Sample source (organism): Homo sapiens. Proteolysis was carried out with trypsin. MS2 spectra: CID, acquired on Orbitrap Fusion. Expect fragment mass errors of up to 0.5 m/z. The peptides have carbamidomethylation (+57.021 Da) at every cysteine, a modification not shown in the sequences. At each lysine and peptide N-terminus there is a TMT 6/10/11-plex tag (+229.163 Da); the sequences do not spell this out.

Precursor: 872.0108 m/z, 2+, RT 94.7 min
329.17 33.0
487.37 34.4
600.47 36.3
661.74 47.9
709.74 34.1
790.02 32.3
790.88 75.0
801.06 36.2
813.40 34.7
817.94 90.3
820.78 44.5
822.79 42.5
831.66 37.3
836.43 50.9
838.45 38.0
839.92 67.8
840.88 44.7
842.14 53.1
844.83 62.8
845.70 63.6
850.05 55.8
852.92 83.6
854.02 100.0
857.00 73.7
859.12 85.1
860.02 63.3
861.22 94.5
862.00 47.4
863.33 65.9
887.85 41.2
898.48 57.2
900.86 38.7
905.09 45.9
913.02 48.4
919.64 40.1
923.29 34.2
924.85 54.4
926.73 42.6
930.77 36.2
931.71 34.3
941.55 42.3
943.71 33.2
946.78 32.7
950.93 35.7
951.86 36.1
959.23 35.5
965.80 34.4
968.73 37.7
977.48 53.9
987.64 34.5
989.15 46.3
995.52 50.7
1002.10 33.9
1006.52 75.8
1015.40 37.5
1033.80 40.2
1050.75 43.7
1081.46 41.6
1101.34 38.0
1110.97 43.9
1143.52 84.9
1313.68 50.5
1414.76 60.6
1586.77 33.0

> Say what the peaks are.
[(919.64, "y8"), (1006.52, "y9"), (1143.52, "y10"), (1313.68, "y12"), (1414.76, "y13"), (329.17, "b1"), (487.37, "b3"), (600.47, "b4"), (863.33, "prec-H2O²⁺")]

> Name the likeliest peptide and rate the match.
  VTGLHSGTLQVFVR (0.99)

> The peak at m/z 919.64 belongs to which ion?
What appears at m/z 919.64 is y8, namely the last 8 residues (GTLQVFVR), charge 1+.

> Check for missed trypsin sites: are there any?
It has none.

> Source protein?
Nephronectin (NPNT, Q6UXI9), residues 489 to 502.

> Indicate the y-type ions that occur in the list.
y8, y9, y10, y12 and y13.